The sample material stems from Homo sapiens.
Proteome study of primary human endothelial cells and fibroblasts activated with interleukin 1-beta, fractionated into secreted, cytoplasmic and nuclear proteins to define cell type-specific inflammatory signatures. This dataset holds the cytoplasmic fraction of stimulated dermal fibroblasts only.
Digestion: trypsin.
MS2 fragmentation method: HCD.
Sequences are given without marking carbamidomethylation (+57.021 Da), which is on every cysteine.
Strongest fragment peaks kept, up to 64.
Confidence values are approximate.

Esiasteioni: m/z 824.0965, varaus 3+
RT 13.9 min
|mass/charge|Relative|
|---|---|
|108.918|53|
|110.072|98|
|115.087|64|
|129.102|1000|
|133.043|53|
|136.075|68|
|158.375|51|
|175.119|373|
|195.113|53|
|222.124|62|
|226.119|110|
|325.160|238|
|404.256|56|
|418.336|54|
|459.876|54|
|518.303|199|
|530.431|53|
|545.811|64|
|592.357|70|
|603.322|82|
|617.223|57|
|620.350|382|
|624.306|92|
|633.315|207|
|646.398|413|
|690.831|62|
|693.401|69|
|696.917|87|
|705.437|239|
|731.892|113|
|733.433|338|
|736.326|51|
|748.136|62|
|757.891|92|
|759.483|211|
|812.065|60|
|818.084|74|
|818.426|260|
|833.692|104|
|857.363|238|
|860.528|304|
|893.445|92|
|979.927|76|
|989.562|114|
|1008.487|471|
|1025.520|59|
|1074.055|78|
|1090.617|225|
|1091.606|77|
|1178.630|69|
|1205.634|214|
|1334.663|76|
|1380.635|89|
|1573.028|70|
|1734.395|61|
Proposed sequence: (pyro)-QGRPVVICDKEDTETIKNTKR (prob. 0.99)
Mods: cyclisation to pyroglutamate on the N-terminus; Formula: C103H176N32O36S; Calculated monoisotopic mass: 2469.2646 Da; Precursor error: +1.3 ppm; Cleavages seen: 15 of 20; Protein match: Glutamine--fructose-6-phosphate aminotransferase [isomerizing] 1 (GFPT1, Q06210); Organism: Homo sapiens
Fragment annotation: 133.043 -> Imm-C(cam) | 175.119 -> y(1) | 325.160 -> b(3) | 404.256 -> y(3) | 518.303 -> y(4) | 545.811 -> y(9)^2+ | 592.357 -> a(6) | 603.322 -> y(10)^2+ | 620.350 -> b(6) | 624.306 -> b(11)-18^2+ | 633.315 -> b(11)^2+ | 646.398 -> y(5) | 690.831 -> b(12)^2+ | 705.437 -> a(7) | 731.892 -> y(12)^2+ | 733.433 -> b(7) | 759.483 -> y(6) | 818.084 -> precursor-18^3+ | 818.426 -> precursor-17^3+ | 860.528 -> y(7) | 893.445 -> b(8) | 989.562 -> y(8) | 1008.487 -> b(9) | 1090.617 -> y(9) | 1205.634 -> y(10) | 1334.663 -> y(11) | 1380.635 -> b(12)